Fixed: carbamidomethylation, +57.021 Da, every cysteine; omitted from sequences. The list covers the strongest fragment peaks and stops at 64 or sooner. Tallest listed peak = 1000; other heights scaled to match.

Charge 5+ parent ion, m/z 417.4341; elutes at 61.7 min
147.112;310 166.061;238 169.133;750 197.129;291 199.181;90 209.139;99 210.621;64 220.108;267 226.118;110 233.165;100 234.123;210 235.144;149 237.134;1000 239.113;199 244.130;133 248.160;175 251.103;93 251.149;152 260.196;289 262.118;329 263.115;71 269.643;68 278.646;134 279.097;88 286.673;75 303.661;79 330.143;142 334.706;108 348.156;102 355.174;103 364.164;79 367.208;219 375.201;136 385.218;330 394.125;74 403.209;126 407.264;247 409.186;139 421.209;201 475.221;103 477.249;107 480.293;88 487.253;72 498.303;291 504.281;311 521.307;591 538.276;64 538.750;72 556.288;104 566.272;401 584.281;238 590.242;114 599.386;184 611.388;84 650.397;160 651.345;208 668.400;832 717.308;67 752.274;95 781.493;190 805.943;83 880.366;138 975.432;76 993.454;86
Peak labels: [(147.11, "y(1) +K"), (248.16, "y(2) +T"), (385.22, "y(3) +H"), (498.30, "y(4) +I"), (611.39, "y(5) +I"), (668.40, "y(6) +G"), (334.71, "y(6)^2"), (781.49, "y(7) +I"), (805.94, "y(14)^2"), (367.21, "y(3)-18"), (480.29, "y(4)-18"), (650.40, "y(6)-18"), (394.13, "internal-YDD"), (475.22, "internal-PVYD"), (487.25, "internal-DKDK"), (590.24, "internal-PVYDD")]
Matches:
#1 IPVYDDDKDKIIGIIHTK [0.90]
Chemical formula: C95H155N23O29
Calculated mass: 2082.1361 Da
Precursor mass error: -1.0 ppm
Share of listed intensity explained: 26%
Cleavages seen: 8 of 17
Precursor neutral mass: 2082.134 Da

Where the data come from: The sample was taken from Streptococcus mutans serotype C. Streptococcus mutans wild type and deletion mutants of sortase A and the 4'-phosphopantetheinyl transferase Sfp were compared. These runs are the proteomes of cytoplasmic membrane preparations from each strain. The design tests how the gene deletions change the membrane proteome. Sample conditions: material: cytoplasmic membrane; medium: Terleckyj defined medium; genotype: wild type. Cleaved with trypsin. The mass spectrometer used for acquisition was Q Exactive HF.